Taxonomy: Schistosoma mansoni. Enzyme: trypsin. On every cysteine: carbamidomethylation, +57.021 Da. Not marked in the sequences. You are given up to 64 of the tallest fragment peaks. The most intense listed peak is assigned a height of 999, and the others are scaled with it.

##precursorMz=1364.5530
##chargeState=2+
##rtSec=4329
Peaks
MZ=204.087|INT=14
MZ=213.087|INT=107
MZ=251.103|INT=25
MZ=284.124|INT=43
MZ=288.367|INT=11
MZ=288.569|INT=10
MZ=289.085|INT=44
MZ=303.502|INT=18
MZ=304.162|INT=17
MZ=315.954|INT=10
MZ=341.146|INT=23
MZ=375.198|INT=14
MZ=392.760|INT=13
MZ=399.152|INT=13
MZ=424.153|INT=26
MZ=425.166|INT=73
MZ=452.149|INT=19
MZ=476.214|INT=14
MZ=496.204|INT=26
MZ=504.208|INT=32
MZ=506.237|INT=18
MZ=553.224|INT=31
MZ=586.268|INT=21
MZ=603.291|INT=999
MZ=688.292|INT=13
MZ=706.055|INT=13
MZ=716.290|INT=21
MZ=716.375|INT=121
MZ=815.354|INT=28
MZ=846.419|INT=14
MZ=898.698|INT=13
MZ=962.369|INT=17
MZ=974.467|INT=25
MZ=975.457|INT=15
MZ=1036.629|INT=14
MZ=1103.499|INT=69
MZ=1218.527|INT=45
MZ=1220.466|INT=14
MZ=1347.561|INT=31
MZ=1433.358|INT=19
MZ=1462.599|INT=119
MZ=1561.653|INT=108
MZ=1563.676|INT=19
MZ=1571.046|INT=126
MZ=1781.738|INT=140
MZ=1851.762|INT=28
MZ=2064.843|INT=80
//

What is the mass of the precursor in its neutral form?
2727.091 Da, calculated as (m/z − 1.00728) × 2.

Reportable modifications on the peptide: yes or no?
Yes, report acetylation on the N-terminus.

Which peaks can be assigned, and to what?
* 304.162 = y2+ +ER
* 375.198 = y3+ +A
* 506.237 = y4+ +M
* 603.291 = y5+ +P
* 716.375 = y6+ +I
* 974.467 = y8+ +EE
* 1103.499 = y9+ +E
* 1218.527 = y10+ +D
* 1347.561 = y11+ +E
* 1462.599 = y12+ +D
* 1561.653 = y13+ +V
* 1781.738 = y15+ +GY
* 2064.843 = y18+ +PDA
* 289.085 = b2+ +[Acetyl]-MD
* 452.149 = b3+ +Y
* 586.268 = y5-NH3+
* 424.153 = a3+
* 213.087 = int(PD)
* 284.124 = int(PDA)
* 341.146 = int(PDAG)
* 399.152 = int(DPDA)
* 425.166 = int(PDPD)
* 496.204 = int(PDPDA)
* 504.208 = int(PDAGY)
* 553.224 = int(PDPDAG)

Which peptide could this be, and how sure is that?
[Acetyl]-MDYPDPDAGYVDEDEEEIPMAER (almost certain)

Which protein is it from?
Filamin (A0A5K4E8T7), residues 1 to 23 (shared; other genes: 4).